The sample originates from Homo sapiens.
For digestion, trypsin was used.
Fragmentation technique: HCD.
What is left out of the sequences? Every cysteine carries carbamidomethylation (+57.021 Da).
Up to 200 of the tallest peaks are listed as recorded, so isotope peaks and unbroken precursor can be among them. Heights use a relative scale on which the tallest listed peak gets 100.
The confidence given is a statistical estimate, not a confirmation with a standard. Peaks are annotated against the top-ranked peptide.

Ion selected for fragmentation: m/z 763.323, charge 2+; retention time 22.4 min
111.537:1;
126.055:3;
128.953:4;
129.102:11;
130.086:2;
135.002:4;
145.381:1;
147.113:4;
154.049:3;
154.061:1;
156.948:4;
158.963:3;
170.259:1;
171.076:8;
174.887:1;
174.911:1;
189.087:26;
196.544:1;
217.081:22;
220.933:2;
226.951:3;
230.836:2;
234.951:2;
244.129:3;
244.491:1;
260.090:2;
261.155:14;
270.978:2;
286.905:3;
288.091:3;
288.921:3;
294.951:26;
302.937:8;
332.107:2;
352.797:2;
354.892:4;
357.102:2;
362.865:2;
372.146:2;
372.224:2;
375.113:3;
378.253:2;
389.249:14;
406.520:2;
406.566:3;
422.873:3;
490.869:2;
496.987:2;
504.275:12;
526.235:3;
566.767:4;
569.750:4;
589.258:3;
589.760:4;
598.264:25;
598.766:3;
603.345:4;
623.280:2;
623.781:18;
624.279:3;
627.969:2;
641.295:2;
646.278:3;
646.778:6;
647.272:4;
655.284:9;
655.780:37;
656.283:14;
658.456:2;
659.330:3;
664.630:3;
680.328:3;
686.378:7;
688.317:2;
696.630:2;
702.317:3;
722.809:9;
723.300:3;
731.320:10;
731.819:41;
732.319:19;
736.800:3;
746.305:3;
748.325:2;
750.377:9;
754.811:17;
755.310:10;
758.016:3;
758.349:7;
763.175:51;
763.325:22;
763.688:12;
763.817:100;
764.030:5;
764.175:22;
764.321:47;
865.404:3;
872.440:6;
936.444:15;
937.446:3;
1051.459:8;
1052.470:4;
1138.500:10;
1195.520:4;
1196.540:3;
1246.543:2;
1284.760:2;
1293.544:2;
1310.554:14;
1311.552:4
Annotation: y1 = 147.11, y2 = 261.16, y3 = 389.25, y4 = 504.28, y5 = 603.35, y6 = 750.38, y7 = 865.40, y8 = 936.44, y9 = 1051.46, y9²⁺ = 526.24, y10 = 1138.50, y10²⁺ = 569.75, y11 = 1195.52, y11²⁺ = 598.26, y12²⁺ = 655.28, b2 = 217.08, y1-H2O = 129.10, y1-NH3 = 130.09, y2-NH3 = 244.13, y3-NH3 = 372.22, y6-CH4SO = 686.38, y8-CH4SO = 872.44, y11-H2O²⁺ = 589.26, y12-H2O²⁺ = 646.28, y12-NH3²⁺ = 646.78, a2 = 189.09, p-CH4SO²⁺ = 731.32, p-NH3²⁺ = 754.81, p²⁺ = 763.33, y11-H2O²⁺+i = 589.76, y11²⁺+i = 598.77, p-NH3²⁺+i = 755.31, y8+i = 937.45, y9+i = 1052.47
Sequence: SENGSDADM[Oxidation]VDKNK - almost certain
Modified residues: oxidation on M9 | Chemical formula: C58H96N18O28S | Calculated monoisotopic mass: 1524.6362 Da | Matched intensity: 34% | Taxon: Homo sapiens | Observed mass: 1524.631 Da